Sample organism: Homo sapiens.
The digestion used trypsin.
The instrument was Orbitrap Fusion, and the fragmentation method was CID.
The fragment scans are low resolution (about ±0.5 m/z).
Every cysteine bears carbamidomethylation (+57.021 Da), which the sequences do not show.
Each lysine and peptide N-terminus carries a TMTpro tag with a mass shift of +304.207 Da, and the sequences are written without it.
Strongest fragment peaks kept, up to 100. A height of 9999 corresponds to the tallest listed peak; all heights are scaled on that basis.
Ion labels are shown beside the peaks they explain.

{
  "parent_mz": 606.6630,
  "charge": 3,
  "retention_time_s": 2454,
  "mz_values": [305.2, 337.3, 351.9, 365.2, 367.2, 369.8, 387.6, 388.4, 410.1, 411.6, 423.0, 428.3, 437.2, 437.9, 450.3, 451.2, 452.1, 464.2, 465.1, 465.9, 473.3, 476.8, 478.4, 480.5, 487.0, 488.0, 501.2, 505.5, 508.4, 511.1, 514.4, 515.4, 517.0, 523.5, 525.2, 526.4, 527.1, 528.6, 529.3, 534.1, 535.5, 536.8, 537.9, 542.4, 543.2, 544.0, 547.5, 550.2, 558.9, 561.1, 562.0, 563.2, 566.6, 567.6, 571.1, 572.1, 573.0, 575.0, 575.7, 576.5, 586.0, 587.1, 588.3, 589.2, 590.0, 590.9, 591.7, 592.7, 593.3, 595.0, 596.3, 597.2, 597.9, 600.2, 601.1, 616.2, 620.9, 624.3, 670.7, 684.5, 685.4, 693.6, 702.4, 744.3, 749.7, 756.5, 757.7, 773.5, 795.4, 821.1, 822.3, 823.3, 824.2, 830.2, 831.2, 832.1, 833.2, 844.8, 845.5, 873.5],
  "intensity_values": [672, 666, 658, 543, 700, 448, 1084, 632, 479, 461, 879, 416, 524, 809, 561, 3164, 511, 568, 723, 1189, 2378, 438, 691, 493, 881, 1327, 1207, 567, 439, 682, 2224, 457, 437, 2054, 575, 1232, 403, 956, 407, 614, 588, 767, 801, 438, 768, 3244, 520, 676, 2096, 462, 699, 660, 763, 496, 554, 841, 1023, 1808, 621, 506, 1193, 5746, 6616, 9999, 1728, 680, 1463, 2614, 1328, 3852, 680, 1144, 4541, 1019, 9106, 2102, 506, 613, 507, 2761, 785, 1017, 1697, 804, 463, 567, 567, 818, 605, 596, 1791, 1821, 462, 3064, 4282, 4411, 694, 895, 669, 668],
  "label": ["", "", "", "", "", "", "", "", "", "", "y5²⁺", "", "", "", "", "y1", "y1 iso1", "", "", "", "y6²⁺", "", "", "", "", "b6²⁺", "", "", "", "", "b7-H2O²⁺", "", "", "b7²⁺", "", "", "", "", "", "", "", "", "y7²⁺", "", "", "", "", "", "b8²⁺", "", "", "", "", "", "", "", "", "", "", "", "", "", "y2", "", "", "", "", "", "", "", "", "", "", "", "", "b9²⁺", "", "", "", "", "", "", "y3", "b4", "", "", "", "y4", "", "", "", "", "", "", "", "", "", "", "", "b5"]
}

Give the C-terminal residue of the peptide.
The residue is lysine (K).

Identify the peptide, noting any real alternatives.
* NTSHETAANHK	99%

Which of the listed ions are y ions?
y1, y2, y3, y4, y5, y6 and y7.